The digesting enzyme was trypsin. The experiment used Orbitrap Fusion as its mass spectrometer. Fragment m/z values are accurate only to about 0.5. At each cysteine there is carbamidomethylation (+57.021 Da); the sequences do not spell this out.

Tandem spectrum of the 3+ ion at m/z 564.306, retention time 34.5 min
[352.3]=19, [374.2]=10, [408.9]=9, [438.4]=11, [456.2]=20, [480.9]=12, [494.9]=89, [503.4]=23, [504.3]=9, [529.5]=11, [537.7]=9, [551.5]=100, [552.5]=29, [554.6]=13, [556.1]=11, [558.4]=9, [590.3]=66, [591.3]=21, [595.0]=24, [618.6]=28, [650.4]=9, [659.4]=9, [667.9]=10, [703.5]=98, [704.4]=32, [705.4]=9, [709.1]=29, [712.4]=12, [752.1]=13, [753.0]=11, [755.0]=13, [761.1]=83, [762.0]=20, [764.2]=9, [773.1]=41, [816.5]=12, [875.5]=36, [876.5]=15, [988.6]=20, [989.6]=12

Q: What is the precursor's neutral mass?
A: 1689.896 Da, obtained as 3 × (m/z − 1.00728).

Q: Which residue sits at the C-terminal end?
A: Lysine, i.e. K.

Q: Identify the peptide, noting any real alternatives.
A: GIDAVQQYLLSEVQK
P(correct): 0.99
Not ruled out: none

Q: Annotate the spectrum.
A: 352.3 is y6(2+), 374.2 is y3, 408.9 is y7(2+), 438.4 is b8(2+) or b5-18, 456.2 is b5, 494.9 is b9(2+), 503.4 is y4, 504.3 is y4+i, 551.5 is b10(2+), 554.6 is y9(2+), 558.4 is p-18(3+), 590.3 is y5, 591.3 is y5+i, 595.0 is b11(2+), 618.6 is y10(2+), 650.4 is b12-18(2+), 667.9 is y11(2+), 703.5 is y6, 704.4 is y6+i, 709.1 is b13(2+), 712.4 is b7, 752.1 is y13-18(2+), 761.1 is y13(2+), 773.1 is b14(2+), 816.5 is y7, 875.5 is b8, 876.5 is b8+i, 988.6 is b9, 989.6 is b9+i

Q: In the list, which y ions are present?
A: y3, y4, y5, y6, y7, y9, y10, y11 and y13.

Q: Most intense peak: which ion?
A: m/z 551.5 is identified as b10(2+), representing the first 10 residues (GIDAVQQYLL), charge 2+.

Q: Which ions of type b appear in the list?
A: b5, b7, b8, b9, b10, b11, b13 and b14.

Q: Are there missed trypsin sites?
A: No.